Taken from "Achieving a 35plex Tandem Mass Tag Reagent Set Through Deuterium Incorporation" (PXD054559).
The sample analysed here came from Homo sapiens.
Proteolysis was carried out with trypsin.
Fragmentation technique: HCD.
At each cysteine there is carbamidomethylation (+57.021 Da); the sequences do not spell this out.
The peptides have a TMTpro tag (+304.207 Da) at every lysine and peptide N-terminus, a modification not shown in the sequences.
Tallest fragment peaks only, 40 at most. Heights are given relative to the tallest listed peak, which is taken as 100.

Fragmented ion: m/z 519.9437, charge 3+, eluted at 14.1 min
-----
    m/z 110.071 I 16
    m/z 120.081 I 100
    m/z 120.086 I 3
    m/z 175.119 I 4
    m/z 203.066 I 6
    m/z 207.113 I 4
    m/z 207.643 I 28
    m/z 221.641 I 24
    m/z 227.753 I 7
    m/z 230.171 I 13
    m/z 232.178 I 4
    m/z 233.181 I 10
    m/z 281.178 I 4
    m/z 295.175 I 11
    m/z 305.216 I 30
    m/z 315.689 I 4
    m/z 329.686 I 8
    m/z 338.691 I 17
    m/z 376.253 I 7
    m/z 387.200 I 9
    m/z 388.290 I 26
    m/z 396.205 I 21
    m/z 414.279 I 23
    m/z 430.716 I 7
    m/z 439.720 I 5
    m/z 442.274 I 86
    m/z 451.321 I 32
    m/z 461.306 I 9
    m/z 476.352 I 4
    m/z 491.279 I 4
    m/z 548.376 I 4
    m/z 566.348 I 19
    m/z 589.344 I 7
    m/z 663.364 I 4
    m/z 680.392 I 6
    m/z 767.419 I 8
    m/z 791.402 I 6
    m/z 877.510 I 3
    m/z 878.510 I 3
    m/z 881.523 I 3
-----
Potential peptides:
- HFSDSNDK	secure, 99%
Modifications: only the fixed ones
Elemental formula: C55[13C]14H106N14[15N]4O22
Theoretical neutral mass: 1556.8080 Da
Precursor mass error: +0.8 ppm
Intensity explained: 76%
Cleavages seen: 7 of 7
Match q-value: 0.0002
Protein: Bis(5'-adenosyl)-triphosphatase ENPP4 (ENPP4, Q9Y6X5)
Position in protein: 101-108
Species: Homo sapiens
Order taken from the database: none
Peak assignments:
451.321 y1
566.348 y2
680.392 y3
767.419 y4
442.274 b1
221.641 b1²⁺
589.344 b2
295.175 b2²⁺
338.691 b3²⁺
791.402 b4
396.205 b4²⁺
439.720 b5²⁺
663.364 y3-NH3
329.686 b3-H2O²⁺
387.200 b4-H2O²⁺
430.716 b5-H2O²⁺
414.279 a1
203.066 SD internal
110.071 imm(H)
120.081 imm(F)
305.216 cleaved tag